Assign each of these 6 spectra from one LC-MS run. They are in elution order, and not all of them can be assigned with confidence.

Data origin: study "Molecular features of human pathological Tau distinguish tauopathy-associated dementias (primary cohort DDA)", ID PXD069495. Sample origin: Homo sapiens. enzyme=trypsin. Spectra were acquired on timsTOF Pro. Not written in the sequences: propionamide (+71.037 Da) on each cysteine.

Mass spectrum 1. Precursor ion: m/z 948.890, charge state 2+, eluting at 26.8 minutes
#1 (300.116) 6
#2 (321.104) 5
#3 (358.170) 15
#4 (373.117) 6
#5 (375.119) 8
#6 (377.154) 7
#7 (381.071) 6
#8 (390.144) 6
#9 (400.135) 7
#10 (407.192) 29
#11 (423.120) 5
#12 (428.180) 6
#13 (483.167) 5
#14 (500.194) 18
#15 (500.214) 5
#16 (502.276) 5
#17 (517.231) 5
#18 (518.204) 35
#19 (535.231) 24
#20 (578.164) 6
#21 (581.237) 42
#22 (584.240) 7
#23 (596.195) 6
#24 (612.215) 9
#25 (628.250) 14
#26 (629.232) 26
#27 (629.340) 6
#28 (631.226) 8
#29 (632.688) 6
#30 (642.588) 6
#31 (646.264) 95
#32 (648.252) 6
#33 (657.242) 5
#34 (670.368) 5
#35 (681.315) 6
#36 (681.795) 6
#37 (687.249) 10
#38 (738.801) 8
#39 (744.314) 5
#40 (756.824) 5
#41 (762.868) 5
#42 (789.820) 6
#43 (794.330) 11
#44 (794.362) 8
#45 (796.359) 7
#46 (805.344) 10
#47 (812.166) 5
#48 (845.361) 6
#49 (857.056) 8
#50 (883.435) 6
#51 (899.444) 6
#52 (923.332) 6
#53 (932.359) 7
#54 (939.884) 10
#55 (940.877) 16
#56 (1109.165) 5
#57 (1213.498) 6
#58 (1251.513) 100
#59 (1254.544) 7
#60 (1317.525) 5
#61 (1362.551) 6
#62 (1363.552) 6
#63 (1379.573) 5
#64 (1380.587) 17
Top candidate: CNTQQPGCENVCYD[Dehydrated]K, tentative
Neutral mass: 1895.765 Da
Peak annotations: 407.19 y3+ +YD[Dehydrated]K | 581.24 y4+ +C | 1251.51 y10+ | 1379.57 y11+ +Q | 390.14 b3+ +CNT | 518.20 b4+ +Q | 646.26 b5+ +Q | 1362.55 y11-NH3+ | 373.12 b3-NH3+ | 500.19 b4-H2O+ | 628.25 b5-H2O+ | 629.23 b5-NH3+ | 939.88 p-H2O++ | 358.17 internal TQQ | 1363.55 y11-NH3+ iso1

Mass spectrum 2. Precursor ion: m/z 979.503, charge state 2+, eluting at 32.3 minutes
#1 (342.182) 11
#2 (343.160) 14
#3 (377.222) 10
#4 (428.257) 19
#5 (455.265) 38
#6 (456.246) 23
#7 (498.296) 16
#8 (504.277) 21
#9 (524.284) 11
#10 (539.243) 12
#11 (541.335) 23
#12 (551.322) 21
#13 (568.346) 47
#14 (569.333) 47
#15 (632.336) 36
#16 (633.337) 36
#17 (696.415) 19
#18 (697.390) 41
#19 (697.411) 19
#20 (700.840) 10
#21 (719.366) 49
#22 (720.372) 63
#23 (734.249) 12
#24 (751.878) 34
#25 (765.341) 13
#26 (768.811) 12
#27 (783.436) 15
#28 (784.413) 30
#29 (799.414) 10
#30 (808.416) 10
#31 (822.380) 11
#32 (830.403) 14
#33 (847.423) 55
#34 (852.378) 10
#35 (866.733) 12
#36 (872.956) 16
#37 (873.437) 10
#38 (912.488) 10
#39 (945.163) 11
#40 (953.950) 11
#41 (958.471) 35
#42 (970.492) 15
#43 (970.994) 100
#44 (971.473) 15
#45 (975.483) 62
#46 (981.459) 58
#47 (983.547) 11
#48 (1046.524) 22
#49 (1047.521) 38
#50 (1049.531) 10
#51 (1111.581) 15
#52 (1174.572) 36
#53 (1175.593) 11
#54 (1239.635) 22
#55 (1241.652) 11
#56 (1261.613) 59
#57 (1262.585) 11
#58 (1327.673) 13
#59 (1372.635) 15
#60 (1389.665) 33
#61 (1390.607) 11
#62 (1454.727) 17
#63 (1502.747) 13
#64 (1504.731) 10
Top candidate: AAAQ[Deamidated]LLQSQAQQSGAQQTK, confident
Cleavages seen: 12 of 18 | Neutral mass: 1956.991 Da
Peak annotations: 504.28 y4+ | 632.34 y6+ +GA | 719.37 y7+ +S | 847.42 y8+ +Q | 975.48 y9+ +Q | 1046.52 y10+ +A | 1174.57 y11+ +Q | 1261.61 y12+ +S | 1389.67 y13+ +Q | 1502.75 y14+ +L | 751.88 y14++ | 808.42 y15++ +L | 872.96 y16++ +Q[Deamidated] | 343.16 b4+ | 456.25 b5+ +L | 569.33 b6+ +L | 697.39 b7+ +Q | 784.41 b8+ +S | 912.49 b9+ +Q | 1111.58 b11+ +AQ | 1239.64 b12+ +Q | 1454.73 b15+ +SGA | 830.40 y8-NH3+ | 958.47 y9-NH3+ | 1372.64 y13-NH3+ | 799.41 y15-H2O++ | 551.32 b6-H2O+ | 541.34 a6+ | 970.49 p-H2O++ | 970.99 p-NH3++

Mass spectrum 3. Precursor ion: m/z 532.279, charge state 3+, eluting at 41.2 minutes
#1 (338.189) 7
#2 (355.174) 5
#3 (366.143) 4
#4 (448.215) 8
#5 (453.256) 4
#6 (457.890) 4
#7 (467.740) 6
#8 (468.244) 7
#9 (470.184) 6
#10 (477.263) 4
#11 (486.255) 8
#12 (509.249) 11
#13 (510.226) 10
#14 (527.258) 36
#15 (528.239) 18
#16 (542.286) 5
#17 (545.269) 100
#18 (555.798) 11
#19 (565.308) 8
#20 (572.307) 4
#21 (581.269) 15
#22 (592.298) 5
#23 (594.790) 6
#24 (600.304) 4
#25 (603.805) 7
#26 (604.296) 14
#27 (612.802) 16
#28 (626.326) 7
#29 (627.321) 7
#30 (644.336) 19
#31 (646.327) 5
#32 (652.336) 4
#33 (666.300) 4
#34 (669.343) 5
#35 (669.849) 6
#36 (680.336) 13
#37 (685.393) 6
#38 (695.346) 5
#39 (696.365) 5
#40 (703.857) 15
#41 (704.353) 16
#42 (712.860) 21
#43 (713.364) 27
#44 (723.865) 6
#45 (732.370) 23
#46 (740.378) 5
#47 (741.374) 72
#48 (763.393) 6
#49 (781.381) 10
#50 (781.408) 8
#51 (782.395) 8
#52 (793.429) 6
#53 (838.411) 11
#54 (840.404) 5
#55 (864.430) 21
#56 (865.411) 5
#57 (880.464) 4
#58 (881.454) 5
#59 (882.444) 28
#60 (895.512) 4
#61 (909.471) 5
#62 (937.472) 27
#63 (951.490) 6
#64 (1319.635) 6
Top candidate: IGSLDNITHVP[Oxidation]GGGNK, doubtful
Neutral mass: 1593.815 Da
Peak annotations: 545.27 y6+ | 644.34 y7+ +V | 781.41 y8+ +H | 882.44 y9+ +T | 612.80 y12++ +DNI | 669.34 y13++ +L | 712.86 y14++ +S | 741.37 y15++ +G | 486.26 b5+ | 600.30 b6+ +N | 951.49 b9+ +ITH | 528.24 y6-NH3+ | 864.43 y9-H2O+ | 865.41 y9-NH3+ | 603.81 y12-H2O++ | 604.30 y12-NH3++ | 703.86 y14-H2O++ | 704.35 y14-NH3++ | 732.37 y15-H2O++ | 468.24 b5-H2O+ | 696.37 b7-NH3+ | 467.74 b9-NH3++ | 572.31 a6+ | 669.85 y13++ iso1 | 713.36 y14++ iso1

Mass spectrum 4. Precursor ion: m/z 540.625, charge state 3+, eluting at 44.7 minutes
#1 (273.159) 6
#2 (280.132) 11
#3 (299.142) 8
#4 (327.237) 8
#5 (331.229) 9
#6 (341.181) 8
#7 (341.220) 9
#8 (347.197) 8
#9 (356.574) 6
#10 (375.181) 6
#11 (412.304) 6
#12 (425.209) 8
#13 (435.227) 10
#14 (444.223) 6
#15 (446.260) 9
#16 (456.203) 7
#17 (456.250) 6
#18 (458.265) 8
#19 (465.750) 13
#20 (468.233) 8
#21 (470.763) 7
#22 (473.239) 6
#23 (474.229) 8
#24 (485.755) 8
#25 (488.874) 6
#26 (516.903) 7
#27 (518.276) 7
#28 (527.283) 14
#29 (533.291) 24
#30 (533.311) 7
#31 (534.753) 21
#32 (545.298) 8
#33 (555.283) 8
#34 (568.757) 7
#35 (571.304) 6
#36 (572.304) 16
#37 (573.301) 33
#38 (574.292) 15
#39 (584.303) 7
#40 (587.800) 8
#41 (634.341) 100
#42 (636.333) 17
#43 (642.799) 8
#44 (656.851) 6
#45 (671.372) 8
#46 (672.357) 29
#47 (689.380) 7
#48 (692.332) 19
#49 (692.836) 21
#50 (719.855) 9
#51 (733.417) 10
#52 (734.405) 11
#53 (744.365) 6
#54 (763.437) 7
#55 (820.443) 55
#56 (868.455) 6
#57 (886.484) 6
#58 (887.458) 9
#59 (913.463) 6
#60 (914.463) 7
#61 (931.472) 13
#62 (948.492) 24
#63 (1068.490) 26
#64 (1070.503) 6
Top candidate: TKENVVQSVTSVAEK picked at isotope +1, tentative / TKEN[Deamidated]VVQSVTSVAEK, doubtful / TKENVVQ[Deamidated]SVTSVAEK, doubtful
Neutral mass: 1618.853 Da (M+1 peak)
Peak annotations (first sequence): 347.20 y3+ +AEK | 446.26 y4+ +V | 533.29 y5+ +S | 634.34 y6+ +T | 733.42 y7+ +V | 820.44 y8+ +S | 948.49 y9+ +Q | 473.24 b4+ | 572.30 b5+ +V | 671.37 b6+ +V | 672.36 b13++ | 931.47 y9-NH3+ | 465.75 y9-H2O++ | 341.18 b3-H2O+ | 456.20 b4-NH3+ | 555.28 b5-NH3+ | 868.46 b8-H2O+ | 435.23 b8-NH3++

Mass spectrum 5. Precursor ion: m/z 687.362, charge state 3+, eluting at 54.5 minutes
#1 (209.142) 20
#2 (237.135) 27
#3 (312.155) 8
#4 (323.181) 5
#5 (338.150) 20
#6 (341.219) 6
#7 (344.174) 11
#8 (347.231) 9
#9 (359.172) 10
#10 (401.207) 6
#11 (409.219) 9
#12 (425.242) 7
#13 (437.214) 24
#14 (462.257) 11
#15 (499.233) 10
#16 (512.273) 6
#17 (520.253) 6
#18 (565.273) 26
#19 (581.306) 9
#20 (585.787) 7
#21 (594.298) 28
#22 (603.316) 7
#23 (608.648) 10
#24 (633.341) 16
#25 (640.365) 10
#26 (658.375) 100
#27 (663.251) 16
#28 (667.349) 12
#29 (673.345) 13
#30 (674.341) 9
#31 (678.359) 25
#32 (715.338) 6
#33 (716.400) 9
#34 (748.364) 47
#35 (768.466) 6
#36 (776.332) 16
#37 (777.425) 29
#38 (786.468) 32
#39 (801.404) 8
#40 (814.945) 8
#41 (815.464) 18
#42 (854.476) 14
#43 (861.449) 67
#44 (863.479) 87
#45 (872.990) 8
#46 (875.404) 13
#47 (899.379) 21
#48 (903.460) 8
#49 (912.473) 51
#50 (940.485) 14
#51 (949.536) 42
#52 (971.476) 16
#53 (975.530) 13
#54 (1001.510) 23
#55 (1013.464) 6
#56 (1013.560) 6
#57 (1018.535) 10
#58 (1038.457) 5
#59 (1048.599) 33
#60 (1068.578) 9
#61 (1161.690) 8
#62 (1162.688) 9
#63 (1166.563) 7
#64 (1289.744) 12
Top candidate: HVPGGGS[Phospho]VQIVYKPVDLSK, fairly confident
Cleavages seen: 9 of 18 | Neutral mass: 2059.064 Da
Peak annotations: 347.23 y3+ +LSK | 462.26 y4+ +D | 658.38 y6+ +PV | 786.47 y7+ +K | 949.54 y8+ +Y | 1048.60 y9+ +V | 1161.69 y10+ +I | 1289.74 y11+ +Q | 912.47 y17++ | 608.65 y17+++ | 237.14 b2+ +HV | 899.38 b9+ | 640.37 y6-H2O+ | 768.47 y7-H2O+ | 814.95 y16-H3PO4++ | 863.48 y17-H3PO4++ | 903.46 y17-H2O++ | 673.35 b8-H3PO4+ | 801.40 b9-H3PO4+ | 401.21 b9-H3PO4++ | 1013.56 b11-H3PO4+ | 209.14 a2+ | 312.16 internal PVD | 341.22 internal VQI | 425.24 internal PVDL | 512.27 internal PVDLS | 1162.69 y10+ iso1

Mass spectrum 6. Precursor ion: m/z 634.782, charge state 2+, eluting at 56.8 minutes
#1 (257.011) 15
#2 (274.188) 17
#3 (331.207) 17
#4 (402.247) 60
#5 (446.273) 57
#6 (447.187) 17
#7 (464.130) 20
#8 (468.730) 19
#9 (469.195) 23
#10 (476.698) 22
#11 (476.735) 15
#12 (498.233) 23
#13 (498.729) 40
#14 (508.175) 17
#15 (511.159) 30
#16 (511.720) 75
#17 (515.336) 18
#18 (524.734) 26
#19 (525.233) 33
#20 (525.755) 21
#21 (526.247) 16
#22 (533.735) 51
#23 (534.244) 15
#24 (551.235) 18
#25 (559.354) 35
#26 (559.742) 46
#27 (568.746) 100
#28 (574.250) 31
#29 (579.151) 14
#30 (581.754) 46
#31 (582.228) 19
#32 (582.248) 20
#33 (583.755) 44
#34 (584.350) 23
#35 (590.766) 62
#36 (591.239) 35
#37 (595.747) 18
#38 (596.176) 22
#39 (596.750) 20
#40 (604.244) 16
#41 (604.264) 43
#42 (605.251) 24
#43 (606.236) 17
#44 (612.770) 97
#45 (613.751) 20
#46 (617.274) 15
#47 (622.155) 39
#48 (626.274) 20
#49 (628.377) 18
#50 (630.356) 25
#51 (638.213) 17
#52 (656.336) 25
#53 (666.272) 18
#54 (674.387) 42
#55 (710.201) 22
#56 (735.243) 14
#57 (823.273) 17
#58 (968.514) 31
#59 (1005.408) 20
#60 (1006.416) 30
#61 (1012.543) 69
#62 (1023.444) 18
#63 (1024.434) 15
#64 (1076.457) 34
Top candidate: DNLAQDLATVR with an iron(III) ion in place of three protons (+52.911 Da); the site is not settled, doubtful
Neutral mass: 1267.549 Da
Peak annotations: 274.19 y2+ +VR | 446.27 y4+ +AT | 559.35 y5+ +L | 674.39 y6+ +D | 710.20 b6+ | 823.27 b7+ +L | 626.27 p-NH3++